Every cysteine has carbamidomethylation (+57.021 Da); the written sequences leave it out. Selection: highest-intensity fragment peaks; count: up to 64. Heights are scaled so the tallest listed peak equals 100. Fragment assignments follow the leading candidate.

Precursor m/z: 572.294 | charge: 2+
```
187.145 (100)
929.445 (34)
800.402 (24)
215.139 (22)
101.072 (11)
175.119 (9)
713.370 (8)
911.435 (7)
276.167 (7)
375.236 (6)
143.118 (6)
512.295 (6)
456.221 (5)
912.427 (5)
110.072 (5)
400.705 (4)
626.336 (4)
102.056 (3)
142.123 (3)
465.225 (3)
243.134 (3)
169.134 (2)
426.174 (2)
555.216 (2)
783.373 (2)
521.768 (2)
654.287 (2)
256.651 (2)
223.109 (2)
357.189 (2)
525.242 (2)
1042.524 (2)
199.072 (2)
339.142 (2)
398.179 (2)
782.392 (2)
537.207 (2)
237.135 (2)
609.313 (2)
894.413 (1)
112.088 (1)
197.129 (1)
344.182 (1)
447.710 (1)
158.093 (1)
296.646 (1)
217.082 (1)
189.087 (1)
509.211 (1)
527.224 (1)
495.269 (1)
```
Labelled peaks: 175.119 = y1, 276.167 = y2, 375.236 = y3, 512.295 = y4, 626.336 = y5, 713.370 = y6, 357.189 = y6^2, 800.402 = y7, 400.705 = y7^2, 929.445 = y8, 465.225 = y8^2, 1042.524 = y9, 521.768 = y9^2, 215.139 = b2, 344.182 = b3, 158.093 = y1-NH3, 495.269 = y4-NH3, 609.313 = y5-NH3, 782.392 = y7-H2O, 783.373 = y7-NH3, 911.435 = y8-H2O, 912.427 = y8-NH3, 456.221 = y8-H2O^2, 197.129 = b2-H2O, 187.145 = a2, 189.087 = internal-ES-CO, 199.072 = internal-ES-H2O, 217.082 = internal-ES, 237.135 = internal-HV, 243.134 = internal-LE, 339.142 = internal-SNH, 426.174 = internal-SSNH, 102.056 = Imm-E, 110.072 = Imm-H, 112.088 = Imm-R-NH3
Best candidate: TLESSNHVTR 99%
Monoisotopic mass: 1142.5680 Da
Matched intensity: 87%
Bond coverage: 9 of 9
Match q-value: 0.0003

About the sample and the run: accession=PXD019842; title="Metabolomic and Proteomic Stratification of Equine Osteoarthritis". The sample analysed here came from Equus caballus. The sample was digested using trypsin. Instrument used: Q Exactive.